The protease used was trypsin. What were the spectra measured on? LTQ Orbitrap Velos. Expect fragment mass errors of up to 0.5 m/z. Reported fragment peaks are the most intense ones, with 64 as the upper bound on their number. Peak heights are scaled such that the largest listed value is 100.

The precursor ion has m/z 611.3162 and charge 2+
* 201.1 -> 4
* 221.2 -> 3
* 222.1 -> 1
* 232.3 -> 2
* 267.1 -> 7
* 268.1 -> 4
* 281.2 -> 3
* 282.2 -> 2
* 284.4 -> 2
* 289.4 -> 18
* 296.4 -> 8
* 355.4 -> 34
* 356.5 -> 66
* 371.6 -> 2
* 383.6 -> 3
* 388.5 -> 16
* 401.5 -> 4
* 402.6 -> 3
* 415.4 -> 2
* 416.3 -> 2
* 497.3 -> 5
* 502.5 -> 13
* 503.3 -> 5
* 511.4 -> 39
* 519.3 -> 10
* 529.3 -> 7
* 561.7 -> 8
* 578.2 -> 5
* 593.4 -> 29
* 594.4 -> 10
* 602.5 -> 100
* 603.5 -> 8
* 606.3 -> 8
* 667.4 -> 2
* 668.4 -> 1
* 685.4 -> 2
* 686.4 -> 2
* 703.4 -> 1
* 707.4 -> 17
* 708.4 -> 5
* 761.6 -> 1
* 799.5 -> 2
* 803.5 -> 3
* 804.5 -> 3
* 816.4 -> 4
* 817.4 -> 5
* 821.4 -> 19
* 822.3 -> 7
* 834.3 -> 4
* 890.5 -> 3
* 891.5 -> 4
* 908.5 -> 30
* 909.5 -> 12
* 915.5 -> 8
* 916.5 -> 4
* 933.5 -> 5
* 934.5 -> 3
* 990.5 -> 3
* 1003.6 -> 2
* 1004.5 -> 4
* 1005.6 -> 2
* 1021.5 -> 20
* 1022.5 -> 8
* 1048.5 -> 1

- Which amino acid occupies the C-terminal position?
  Arginine, written R.

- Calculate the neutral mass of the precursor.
  With 1.00728 as the proton mass, (m/z − 1.00728) × 2 = 1220.618 Da.

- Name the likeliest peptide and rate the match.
  VTLSNTSMVGGR
Estimated confidence: almost certain, 99%

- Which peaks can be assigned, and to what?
  289.4 -> y3 +GGR, 519.3 -> y5 +MV, 606.3 -> y6 +S, 707.4 -> y7 +T, 821.4 -> y8 +N, 908.5 -> y9 +S, 1021.5 -> y10 +L, 511.4 -> y10^2, 561.7 -> y11^2 +T, 201.1 -> b2 +VT, 703.4 -> b7, 933.5 -> b9 +MV, 990.5 -> b10 +G, 890.5 -> y9-H2O, 1003.6 -> y10-H2O, 1004.5 -> y10-NH3, 502.5 -> y10-H2O^2, 497.3 -> b5-H2O, 685.4 -> b7-H2O, 816.4 -> b8-H2O, 817.4 -> b8-NH3, 915.5 -> b9-H2O, 602.5 -> parent-H2O^2, 708.4 -> y7 M+1, 822.3 -> y8 M+1, 909.5 -> y9 M+1, 934.5 -> b9 M+1, 1005.6 -> y10-NH3 M+1, 1022.5 -> y10 M+1

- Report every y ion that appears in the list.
  y3, y5, y6, y7, y8, y9, y10 and y11.

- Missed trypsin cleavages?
  The peptide contains none.